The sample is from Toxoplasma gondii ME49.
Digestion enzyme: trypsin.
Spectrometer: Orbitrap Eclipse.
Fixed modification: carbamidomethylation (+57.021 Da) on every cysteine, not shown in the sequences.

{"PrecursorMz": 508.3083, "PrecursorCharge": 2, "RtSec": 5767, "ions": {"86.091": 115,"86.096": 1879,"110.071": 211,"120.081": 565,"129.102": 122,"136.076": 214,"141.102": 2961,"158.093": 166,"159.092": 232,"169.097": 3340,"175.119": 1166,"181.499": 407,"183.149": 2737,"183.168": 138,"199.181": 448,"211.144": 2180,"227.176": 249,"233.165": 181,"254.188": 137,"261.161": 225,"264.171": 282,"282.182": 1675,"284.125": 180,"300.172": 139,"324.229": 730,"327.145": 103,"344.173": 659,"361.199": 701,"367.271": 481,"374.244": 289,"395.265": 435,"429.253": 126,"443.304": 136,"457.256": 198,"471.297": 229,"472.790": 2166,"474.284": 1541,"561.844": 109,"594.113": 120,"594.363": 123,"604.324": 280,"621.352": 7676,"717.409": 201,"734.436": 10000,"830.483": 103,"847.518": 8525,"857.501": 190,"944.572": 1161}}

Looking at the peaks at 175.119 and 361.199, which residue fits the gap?
A difference of 186.080 is observed; it matches tryptophan (W), residue mass 186.079.

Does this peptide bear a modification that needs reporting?
None to report.

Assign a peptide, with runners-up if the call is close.
* APLLFLWR	near certain

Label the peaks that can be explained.
y1 +R 175.119
y2 +W 361.199
y3 +L 474.284
y4 +F 621.352
y5 +L 734.436
y6 +L 847.518
y7 +P 944.572
y7++ 472.790
b2 +AP 169.097
b3 +L 282.182
b4 +L 395.265
y1-NH3 158.093
y2-NH3 344.173
y3-NH3 457.256
y4-NH3 604.324
y5-NH3 717.409
b3-H2O 264.171
a2 141.102
a3 254.188
a4 367.271
internal-PL-CO 183.149
internal-LL-CO 199.181
internal-PL 211.144
internal-LL 227.176
internal-LF-CO 233.165
internal-LF 261.161
internal-LW 300.172
internal-PLL 324.229
internal-LLF 374.244
internal-PLLF 471.297
imm. L/I 86.096
imm. F 120.081
imm. W 159.092

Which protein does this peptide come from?
lipoate--protein ligase (TGME49_271820, S8EYM8), residues 156 to 163.

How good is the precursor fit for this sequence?
Theoretical m/z = 508.3080, thus error = +0.6 ppm.

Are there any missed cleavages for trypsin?
It has none.

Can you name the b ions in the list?
b2, b3 and b4.